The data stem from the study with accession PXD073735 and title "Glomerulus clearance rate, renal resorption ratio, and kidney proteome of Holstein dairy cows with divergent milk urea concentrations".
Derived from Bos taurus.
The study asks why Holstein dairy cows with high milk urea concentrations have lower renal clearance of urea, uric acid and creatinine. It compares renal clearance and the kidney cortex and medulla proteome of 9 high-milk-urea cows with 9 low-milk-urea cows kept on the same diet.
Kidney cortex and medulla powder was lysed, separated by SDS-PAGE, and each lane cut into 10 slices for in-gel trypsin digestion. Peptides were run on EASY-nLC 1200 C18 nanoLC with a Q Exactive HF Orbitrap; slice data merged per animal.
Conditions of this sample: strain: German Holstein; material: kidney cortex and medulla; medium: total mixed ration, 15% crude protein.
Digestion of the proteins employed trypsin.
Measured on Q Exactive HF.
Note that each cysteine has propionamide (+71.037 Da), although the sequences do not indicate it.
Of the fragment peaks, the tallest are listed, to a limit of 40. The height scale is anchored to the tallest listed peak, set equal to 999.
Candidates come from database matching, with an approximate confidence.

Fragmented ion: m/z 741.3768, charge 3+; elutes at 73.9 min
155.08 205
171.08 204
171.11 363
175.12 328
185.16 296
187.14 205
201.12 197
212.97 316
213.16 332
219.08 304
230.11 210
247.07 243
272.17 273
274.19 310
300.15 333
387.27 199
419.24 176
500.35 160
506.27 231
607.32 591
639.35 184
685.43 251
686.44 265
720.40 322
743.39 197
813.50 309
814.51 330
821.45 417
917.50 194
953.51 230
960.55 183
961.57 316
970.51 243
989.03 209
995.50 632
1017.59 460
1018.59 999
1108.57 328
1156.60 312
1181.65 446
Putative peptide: EATSLLGENQALCTITSFPR [90%]
Modifications: only the fixed ones; Elemental formula: C95H156N26O33S; Calculated monoisotopic mass: 2221.1049 Da; Share of listed intensity explained: 27%; Bond coverage: 9 of 19; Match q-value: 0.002; Protein: Glutamate--cysteine ligase (GCLC, Q32S38); Protein's organism: Bos taurus
Ions assigned:
- y8, 995.50
- y5, 607.32
- y7, 821.45
- y1, 175.12
- y9, 1108.57
- y6, 720.40
- y2, 272.17
- y4, 506.27
- y3, 419.24
Probably mixed in: LGEYGFQNALIVR (2+), giving b2 171.11, y2 274.19, b3 300.15, y3 387.27, y4 500.35, y6 685.43